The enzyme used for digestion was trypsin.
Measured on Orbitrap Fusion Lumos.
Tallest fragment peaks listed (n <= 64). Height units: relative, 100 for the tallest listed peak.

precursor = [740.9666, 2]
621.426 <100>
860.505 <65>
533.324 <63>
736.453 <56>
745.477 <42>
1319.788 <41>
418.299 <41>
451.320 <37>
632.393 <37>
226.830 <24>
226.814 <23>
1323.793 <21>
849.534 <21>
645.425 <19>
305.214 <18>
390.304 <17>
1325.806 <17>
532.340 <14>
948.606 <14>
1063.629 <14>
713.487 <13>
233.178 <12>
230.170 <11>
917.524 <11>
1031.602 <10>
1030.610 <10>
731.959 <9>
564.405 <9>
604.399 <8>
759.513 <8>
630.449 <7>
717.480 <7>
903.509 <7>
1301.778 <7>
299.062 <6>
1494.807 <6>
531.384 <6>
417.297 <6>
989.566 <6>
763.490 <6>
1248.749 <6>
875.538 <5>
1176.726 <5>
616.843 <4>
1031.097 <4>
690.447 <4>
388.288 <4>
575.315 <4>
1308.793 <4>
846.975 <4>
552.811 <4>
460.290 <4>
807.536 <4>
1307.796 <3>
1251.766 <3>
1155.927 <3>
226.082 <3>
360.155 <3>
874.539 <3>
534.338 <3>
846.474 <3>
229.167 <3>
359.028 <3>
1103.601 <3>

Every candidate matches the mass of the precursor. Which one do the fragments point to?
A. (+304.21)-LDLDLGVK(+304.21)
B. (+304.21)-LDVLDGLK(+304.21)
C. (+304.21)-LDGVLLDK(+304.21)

B: (+304.21)-LDVLDGLK(+304.21).

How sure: 99%
What each peak is: 305.21 intact tag; 390.30 a1+; 418.30 b1+; 451.32 y1+; 533.32 b2+; 564.41 y2+; 604.40 a3+; 621.43 y3+; 632.39 b3+; 717.48 a4+; 731.96 prec-H2O++; 736.45 y4+; 745.48 b4+; 849.53 y5+; 860.51 b5+; 917.52 b6+; 948.61 y6+; 1030.61 b7+; 1063.63 y7+